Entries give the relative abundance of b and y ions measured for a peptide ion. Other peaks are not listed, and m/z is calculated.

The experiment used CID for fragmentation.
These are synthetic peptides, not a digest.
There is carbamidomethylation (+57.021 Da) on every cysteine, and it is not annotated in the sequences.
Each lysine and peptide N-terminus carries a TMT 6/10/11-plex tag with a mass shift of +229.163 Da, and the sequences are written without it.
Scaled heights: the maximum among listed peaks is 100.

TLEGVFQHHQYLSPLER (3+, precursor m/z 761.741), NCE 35
<p m="729.434" h="100.00"/> b5
<p m="1005.536" h="66.02"/> y8
<p m="877.478" h="41.99"/> y7
<p m="640.331" h="37.01"/> y10++
<p m="571.801" h="36.01"/> y9++
<p m="1004.561" h="33.01"/> b7
<p m="703.873" h="25.00"/> b10++
<p m="876.503" h="24.00"/> b6
<p m="1142.595" h="22.00"/> y9
<p m="714.414" h="21.00"/> y6
<p m="785.404" h="20.00"/> b11++
<p m="841.946" h="18.99"/> b12++
<p m="573.345" h="18.01"/> b3
<p m="704.360" h="18.01"/> y11++
<p m="601.330" h="16.00"/> y5
<p m="1141.620" h="15.00"/> b8
<p m="630.366" h="13.00"/> b4
<p m="514.298" h="12.00"/> y4
<p m="990.531" h="12.00"/> b15++
<p m="977.003" h="11.00"/> y16++
<p m="855.939" h="10.00"/> y14++
<p m="933.989" h="10.00"/> b14++
<p m="1055.052" h="10.00"/> b16++
<p m="331.218" h="8.00"/> b1
<p m="444.302" h="7.00"/> b2
<p m="885.462" h="7.00"/> b13++
<p m="417.246" h="4.00"/> y3
<p m="777.894" h="4.00"/> y12++
<p m="920.460" h="4.00"/> y15++
<p m="1279.654" h="4.00"/> y10
<p m="301.169" h="3.00"/> y5++
<p m="304.162" h="3.00"/> y2
<p m="503.272" h="3.00"/> y8++
<p m="827.428" h="3.00"/> y13++
<p m="257.653" h="2.00"/> y4++
<p m="1278.679" h="1.00"/> b9

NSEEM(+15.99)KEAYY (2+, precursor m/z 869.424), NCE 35
<p m="778.887" h="100.00"/> b9++
<p m="697.821" h="62.99"/> y9++
<p m="661.837" h="46.00"/> b7++
<p m="689.330" h="28.00"/> b4
<p m="560.288" h="16.00"/> b3
<p m="1049.517" h="10.00"/> y6
<p m="344.213" h="9.00"/> b1
<p m="1178.560" h="9.00"/> y7
<p m="597.315" h="8.00"/> b6++
<p m="902.482" h="7.00"/> y5
<p m="836.366" h="6.00"/> b5
<p m="1394.635" h="6.00"/> y9
<p m="431.245" h="4.00"/> b2
<p m="1307.603" h="3.00"/> y8
<p m="345.145" h="2.00"/> y2
<p m="545.224" h="1.00"/> y4
<p m="654.305" h="1.00"/> y8++
<p m="1393.703" h="1.00"/> b8

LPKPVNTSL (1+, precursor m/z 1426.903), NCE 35
<p m="1084.656" h="100.00"/> y8
<p m="797.565" h="26.00"/> b3
<p m="993.686" h="11.00"/> b5
<p m="1107.729" h="10.00"/> b6
<p m="1208.777" h="6.00"/> b7
<p m="1295.809" h="6.00"/> b8
<p m="630.346" h="2.00"/> y6
<p m="987.604" h="2.00"/> y7